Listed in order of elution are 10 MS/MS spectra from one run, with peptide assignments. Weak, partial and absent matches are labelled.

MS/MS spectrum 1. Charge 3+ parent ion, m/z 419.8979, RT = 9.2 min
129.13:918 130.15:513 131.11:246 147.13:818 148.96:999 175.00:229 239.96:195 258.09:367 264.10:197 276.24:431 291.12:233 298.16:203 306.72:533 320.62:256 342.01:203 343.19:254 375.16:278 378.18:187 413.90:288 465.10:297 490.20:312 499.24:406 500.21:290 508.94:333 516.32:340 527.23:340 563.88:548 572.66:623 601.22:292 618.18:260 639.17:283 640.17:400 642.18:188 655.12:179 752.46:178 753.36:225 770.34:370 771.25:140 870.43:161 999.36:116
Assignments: 147.13 y1; 276.24 y2; 375.16 y3; 490.20 y4; 618.18 y5; 508.94 y8++; 572.66 y9++; 527.23 b4; 264.10 b4++; 640.17 b5; 320.62 b5++; 129.13 y1-H2O; 601.22 y5-NH3; 413.90 p-H2O+++
Assignment: LQREIQDVEK
Match confidence: very strong
Mods: none
Theoretical neutral mass: 1256.6725 Da
Share of listed intensity explained: 42%
Bonds covered: 8 of 9

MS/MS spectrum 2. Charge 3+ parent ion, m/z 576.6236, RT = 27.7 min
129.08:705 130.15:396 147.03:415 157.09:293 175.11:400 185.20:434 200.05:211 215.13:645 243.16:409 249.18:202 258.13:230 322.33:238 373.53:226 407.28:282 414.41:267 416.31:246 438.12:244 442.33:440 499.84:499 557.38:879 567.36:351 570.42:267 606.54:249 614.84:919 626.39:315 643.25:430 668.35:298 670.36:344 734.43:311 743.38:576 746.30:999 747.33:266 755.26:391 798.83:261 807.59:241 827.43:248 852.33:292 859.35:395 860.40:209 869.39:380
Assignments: 147.03 y1; 438.12 y3; 567.36 y4; 668.35 y5; 755.26 y6; 869.39 y7; 185.20 b2; 746.30 b6; 373.53 b6++; 859.35 b7; 129.08 y1-H2O; 258.13 y2-NH3; 852.33 y7-NH3; 798.83 y13-H2O++; 157.09 a2; 747.33 b6 iso1; 860.40 b7 iso1
Assignment: LARFEELNSTEYQK
Match confidence: very strong
Mods: none
Theoretical neutral mass: 1726.8526 Da
Share of listed intensity explained: 41%
Bonds covered: 8 of 13

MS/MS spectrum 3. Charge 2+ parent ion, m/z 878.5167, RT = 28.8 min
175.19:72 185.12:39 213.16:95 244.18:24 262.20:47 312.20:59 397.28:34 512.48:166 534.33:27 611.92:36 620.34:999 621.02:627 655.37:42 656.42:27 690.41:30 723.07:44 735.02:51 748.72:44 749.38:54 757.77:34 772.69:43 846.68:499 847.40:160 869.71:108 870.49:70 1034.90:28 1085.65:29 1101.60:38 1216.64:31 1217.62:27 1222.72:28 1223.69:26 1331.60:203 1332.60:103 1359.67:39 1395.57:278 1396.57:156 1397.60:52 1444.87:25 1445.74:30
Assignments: 397.28 y3; 534.33 y4; 690.41 y5; 1101.60 y9; 1216.64 y10; 1444.87 y12; 723.07 y12++; 772.69 y13++; 213.16 b2; 312.20 b3; 655.37 b6; 1222.72 b11; 611.92 b11++; 1359.67 b12; 185.12 a2; 512.48 a5; 869.71 p-H2O++; 1217.62 y10 iso1; 1223.69 b11 iso1
Assignment: VLVVEDNALLRHHLK
Match confidence: strong
Mods: none
Theoretical neutral mass: 1755.0155 Da
Share of listed intensity explained: 21%
Bonds covered: 7 of 14

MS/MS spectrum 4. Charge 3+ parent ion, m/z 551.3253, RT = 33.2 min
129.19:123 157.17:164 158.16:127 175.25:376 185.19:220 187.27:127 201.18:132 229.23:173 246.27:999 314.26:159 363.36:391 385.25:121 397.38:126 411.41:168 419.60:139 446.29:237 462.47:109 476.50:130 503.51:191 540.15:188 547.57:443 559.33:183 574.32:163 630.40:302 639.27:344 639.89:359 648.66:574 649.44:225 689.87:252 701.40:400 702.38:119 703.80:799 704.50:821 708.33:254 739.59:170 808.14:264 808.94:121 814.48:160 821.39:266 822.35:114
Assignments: 175.25 y1; 246.27 y2; 446.29 y4; 559.33 y5; 630.40 y6; 701.40 y7; 814.48 y8; 187.27 b2; 363.36 b6++; 476.50 b8++; 547.57 b10++; 639.27 b12++; 703.80 b13++; 739.59 b14++; 157.17 y1-H2O; 708.33 b6-NH3; 702.38 y7 iso1
Assignment: SVRRPEIIAAIAEAR
Match confidence: very strong
Mods: none
Theoretical neutral mass: 1650.9529 Da
Share of listed intensity explained: 52%
Bonds covered: 10 of 14

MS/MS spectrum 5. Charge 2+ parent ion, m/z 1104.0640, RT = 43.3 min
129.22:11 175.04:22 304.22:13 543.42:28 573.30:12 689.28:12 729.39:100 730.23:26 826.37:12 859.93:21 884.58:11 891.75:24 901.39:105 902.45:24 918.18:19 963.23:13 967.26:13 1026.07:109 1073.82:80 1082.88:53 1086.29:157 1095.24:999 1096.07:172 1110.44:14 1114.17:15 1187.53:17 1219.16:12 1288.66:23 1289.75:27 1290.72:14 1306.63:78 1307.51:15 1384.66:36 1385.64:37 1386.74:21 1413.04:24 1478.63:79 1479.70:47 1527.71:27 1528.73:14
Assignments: 175.04 y1; 543.42 y4; 729.39 y6; 689.28 b6; 1478.63 b13; 826.37 y7-H2O; 901.39 y8 or b8; 1095.24 p-H2O++; 730.23 y6 iso1; 1479.70 b13 iso1
Assignment: FRALSNPDLYEGDGELRVR
Match confidence: very strong
Mods: none
Theoretical neutral mass: 2206.1131 Da
Share of listed intensity explained: 56%
Bonds covered: 4 of 18

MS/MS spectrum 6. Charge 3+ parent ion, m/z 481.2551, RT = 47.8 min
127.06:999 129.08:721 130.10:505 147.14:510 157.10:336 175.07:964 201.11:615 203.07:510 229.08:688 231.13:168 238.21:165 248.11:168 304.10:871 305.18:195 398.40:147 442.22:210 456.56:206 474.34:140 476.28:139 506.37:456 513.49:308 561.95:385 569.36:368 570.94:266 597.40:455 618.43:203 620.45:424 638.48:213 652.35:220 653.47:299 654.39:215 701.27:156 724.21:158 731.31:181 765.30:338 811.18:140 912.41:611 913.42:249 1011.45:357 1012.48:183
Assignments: 147.14 y1; 652.35 y5; 765.30 y6; 912.41 y7; 456.56 y7++; 1011.45 y8; 506.37 y8++; 570.94 y9++; 620.45 y10++; 203.07 b2; 129.08 y1-H2O; 175.07 a2; 913.42 y7 iso1; 1012.48 y8 iso1
Assignment: AMVEVFLERGYK
Match confidence: very strong
Mods: none
Theoretical neutral mass: 1440.7435 Da
Share of listed intensity explained: 42%
Bonds covered: 7 of 11

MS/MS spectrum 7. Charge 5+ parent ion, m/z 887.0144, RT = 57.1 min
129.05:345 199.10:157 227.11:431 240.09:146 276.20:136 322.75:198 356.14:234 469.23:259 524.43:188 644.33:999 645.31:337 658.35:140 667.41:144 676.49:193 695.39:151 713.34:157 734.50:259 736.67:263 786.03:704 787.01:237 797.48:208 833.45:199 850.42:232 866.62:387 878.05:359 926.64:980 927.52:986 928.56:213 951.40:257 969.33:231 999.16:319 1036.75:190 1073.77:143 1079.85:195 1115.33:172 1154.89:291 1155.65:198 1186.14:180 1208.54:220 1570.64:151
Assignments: 276.20 y2; 644.33 y5; 322.75 y5++; 1115.33 y9; 1570.64 y14; 786.03 y14++; 850.42 y15++; 999.16 y26+++; 1036.75 y27+++; 1079.85 y28+++; 1154.89 y30+++; 713.34 b6; 969.33 b9; 129.05 y1-H2O; 240.09 b2-H2O; 469.23 b4-H2O; 695.39 b6-H2O; 951.40 b9-H2O; 1208.54 b21-NH3++ or b21-H2O++; 645.31 y5 iso1
Assignment: EQKTPEGQAPEEIIMDQHEEIEAVEPEASAEQVDPRDEK
Match confidence: strong
Mods: none
Theoretical neutral mass: 4430.0344 Da
Share of listed intensity explained: 48%
Bonds covered: 10 of 38

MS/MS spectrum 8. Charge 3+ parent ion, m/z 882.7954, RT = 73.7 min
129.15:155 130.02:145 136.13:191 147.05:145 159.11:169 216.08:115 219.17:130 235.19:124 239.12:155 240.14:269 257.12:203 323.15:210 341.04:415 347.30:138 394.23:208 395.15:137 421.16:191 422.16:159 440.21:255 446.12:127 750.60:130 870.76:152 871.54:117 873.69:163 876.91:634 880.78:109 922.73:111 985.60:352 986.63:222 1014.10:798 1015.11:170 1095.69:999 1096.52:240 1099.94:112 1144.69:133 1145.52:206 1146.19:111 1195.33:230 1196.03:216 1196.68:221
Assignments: 147.05 y1; 347.30 y3; 446.12 y4; 750.60 y13++; 880.78 y15++; 985.60 y17++; 1014.10 y18++; 1095.69 y19++; 1145.52 y20++; 1196.03 y21++; 257.12 b2; 239.12 b2-H2O; 240.14 b2-NH3; 341.04 b3-NH3; 440.21 b4-NH3; 129.15 y1-H2O or b2++; 876.91 p-H2O+++; 136.13 Imm-Y
Assignment: QQTVYGPLMEYIADNRIHAVSIK
Match confidence: strong
Mods: none
Theoretical neutral mass: 2645.3636 Da
Share of listed intensity explained: 61%
Bonds covered: 10 of 22

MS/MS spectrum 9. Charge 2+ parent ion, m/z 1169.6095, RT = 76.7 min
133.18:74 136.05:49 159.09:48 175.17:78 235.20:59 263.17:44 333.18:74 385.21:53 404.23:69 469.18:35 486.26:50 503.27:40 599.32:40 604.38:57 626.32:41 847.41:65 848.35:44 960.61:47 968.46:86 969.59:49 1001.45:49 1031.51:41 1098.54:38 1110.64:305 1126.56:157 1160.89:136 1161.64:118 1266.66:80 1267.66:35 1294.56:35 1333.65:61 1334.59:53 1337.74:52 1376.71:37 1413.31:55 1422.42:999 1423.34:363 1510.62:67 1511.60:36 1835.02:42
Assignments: 175.17 y1; 159.09 b2; 486.26 b6; 1835.02 y16-H2O; 469.18 b6-NH3; 1160.89 p-H2O++; 136.05 Imm-Y
Assignment: ASNAAAIALYESLGFNEATIRR
Match confidence: weak

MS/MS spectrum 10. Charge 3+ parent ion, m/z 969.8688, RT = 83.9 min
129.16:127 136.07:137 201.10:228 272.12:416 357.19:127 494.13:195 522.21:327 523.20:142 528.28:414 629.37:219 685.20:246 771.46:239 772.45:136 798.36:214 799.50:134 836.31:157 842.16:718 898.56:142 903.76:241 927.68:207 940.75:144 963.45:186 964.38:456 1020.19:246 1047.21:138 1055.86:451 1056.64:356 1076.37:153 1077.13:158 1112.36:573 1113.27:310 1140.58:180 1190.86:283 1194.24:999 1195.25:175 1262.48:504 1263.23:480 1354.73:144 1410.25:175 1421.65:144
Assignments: 528.28 y5; 629.37 y6; 1055.86 y19++; 1112.36 y20++; 1262.48 y22++; 842.16 y22+++; 1354.73 y24++; 201.10 b2; 272.12 b3; 522.21 b5; 798.36 b7; 898.56 b16++; 963.45 b17++; 1076.37 b19++; 1140.58 b20++; 1190.86 b21++; 129.16 y1-H2O; 357.19 a4; 685.20 b6 or y18+++; 1410.25 y25-NH3++ or y25-H2O++; 136.07 Imm-Y; 523.20 b5 iso1
Assignment: AEAIHYIGDLVQRTEVELLKTPNLGK
Match confidence: strong
Mods: none
Theoretical neutral mass: 2906.5866 Da
Share of listed intensity explained: 55%
Bonds covered: 11 of 25

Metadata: Enzyme: trypsin. Precursors were fragmented using HCD; instrument: Orbitrap Fusion. Fragment tolerance: 0.5 m/z.